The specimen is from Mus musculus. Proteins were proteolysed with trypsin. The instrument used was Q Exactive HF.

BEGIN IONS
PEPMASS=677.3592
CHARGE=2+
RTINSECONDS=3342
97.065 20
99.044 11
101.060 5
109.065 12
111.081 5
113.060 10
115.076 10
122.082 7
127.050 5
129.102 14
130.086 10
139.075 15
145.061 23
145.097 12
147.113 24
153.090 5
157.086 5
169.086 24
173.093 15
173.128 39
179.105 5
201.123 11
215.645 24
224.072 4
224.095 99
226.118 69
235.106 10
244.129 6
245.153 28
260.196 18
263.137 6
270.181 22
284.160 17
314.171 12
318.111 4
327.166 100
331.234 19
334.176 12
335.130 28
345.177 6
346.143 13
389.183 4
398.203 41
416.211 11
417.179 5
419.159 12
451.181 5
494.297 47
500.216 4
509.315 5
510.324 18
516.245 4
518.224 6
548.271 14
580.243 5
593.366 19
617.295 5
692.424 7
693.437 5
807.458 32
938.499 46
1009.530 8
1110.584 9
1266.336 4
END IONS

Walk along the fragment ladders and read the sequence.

Precursor m/z = 677.3592, charge = 2+, neutral mass = 1352.704 Da.

For the y series, read from the C-terminus and start from water plus a proton (19.018):
y1 147.113: +128.095 = K
y2 260.196: +113.083 = L/I
y3 331.234: +71.038 = A
y4 494.297: +163.063 = Y
y5 593.366: +99.069 = V
y6 692.424: +99.058 = V
y7 807.458: +115.034 = D
y8 938.499: +131.041 = M
y9 1009.530: +71.031 = A
y10 1110.584: +101.054 = T
MH+ - last y ion: 243.13 = a gap, perhaps D + K, or R + S

b series, read from the N-terminus, beginning at a proton (1.007):
b? 145.061: +144.054 = a gap, perhaps G + S
b? 244.129: +99.068 = V
b? 345.177: +101.048 = T
b? 416.211: +71.034 = A

Putting the steps together: [144.054]VTAMDVVYALK. This is not a full sequence. I and L are not distinguished.

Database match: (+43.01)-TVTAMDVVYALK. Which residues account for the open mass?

The gap of 144.054 is (+43.01)-T, calculated 144.053.
Peptide mass: 1352.701 Da (calculated).

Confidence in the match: very likely, 90%
Matched peaks: 327.166 (b(3)-H2O); 226.118 (b(2)-H2O); 494.297 (y(4)); 938.499 (y(8)); 398.203 (b(4)-H2O); 173.128 (int. VT-CO); 807.458 (y(7)); 147.113 (y(1)); 145.061 (b(1)); 593.366 (y(5)); 331.234 (y(3)); 260.196 (y(2)); 173.093 (int. TA); 129.102 (y(1)-H2O); 346.143 (int. MDV); 145.097 (int. TA-CO); 334.176 (int. VYA); 419.159 (int. TAMD); 314.171 (int. DVV); 416.211 (b(4)); 201.123 (int. VT); 235.106 (int. YA); 130.086 (y(1)-NH3); 1110.584 (y(10)); 1009.530 (y(9)); 692.424 (y(6)); 345.177 (b(3)); 263.137 (int. VY); 244.129 (b(2)); 417.179 (int. AMDV); 318.111 (int. AMD)